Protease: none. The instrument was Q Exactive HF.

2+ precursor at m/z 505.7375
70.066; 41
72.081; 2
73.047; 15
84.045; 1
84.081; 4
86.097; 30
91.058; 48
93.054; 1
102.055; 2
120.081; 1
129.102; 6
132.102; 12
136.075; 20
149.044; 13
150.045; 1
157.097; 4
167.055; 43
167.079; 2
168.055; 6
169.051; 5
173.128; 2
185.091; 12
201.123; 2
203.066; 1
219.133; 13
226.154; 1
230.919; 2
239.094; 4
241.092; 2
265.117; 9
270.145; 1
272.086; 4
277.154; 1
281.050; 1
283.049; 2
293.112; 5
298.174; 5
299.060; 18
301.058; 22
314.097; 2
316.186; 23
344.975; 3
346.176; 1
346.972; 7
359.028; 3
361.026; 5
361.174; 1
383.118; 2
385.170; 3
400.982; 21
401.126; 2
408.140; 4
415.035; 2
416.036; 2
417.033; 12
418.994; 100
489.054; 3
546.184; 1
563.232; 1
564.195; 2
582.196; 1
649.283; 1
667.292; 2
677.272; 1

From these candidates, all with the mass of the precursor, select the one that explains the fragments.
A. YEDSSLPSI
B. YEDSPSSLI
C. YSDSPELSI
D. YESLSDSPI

Answer: A

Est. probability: 0.99
Peak annotations: 132.102 y1, 219.133 y2, 316.186 y3, 293.112 b2, 408.140 b3, 582.196 b5, 201.123 y2-18, 298.174 y3-18, 564.195 b5-18, 677.272 b6-18, 265.117 a2, 70.066 imm. P, 84.045 imm. E-18, 86.097 imm. L/I, 102.055 imm. E, 136.075 imm. Y